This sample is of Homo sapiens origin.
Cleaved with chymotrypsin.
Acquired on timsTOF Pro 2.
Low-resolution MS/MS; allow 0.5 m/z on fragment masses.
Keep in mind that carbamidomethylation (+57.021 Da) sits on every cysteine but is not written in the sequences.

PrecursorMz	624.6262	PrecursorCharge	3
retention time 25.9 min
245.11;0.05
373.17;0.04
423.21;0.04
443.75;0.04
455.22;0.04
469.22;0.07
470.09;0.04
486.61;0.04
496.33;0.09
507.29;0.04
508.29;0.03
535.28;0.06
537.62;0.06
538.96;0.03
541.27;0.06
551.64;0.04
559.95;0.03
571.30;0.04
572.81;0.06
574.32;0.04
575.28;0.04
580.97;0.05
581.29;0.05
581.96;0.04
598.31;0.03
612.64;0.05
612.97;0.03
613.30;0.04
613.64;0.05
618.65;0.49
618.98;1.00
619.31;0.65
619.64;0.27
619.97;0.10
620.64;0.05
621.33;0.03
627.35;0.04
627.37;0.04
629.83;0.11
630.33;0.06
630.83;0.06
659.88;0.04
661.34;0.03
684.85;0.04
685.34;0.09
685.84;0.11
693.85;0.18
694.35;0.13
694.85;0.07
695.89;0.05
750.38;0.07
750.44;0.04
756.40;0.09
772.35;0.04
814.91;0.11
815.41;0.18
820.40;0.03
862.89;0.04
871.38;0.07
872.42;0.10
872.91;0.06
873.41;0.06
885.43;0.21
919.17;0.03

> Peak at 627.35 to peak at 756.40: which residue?
The residue matching the gap of 129.05 is glutamate (E), residue mass 129.04.

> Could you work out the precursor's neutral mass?
1870.857 Da; that is (m/z − 1.00728) times 3.

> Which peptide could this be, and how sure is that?
1. QDEIQNMKEEMARHL: 99%

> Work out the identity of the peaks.
373.17 [b3] | 496.33 [y4] | 507.29 [y8²⁺] | 572.81 [y9²⁺] | 618.98 [p-H2O³⁺] | 627.35 [y5] | 629.83 [y10²⁺] | 693.85 [y11²⁺] | 750.44 [y12²⁺] | 756.40 [y6] | 814.91 [y13²⁺] | 872.42 [y14²⁺] | 885.43 [y7]

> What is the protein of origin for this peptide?
Vimentin (VIM, P08670), residues 366 to 380.

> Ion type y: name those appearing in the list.
y4, y5, y6, y7, y8, y9, y10, y11, y12, y13 and y14.

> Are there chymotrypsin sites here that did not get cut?
No missed cleavages.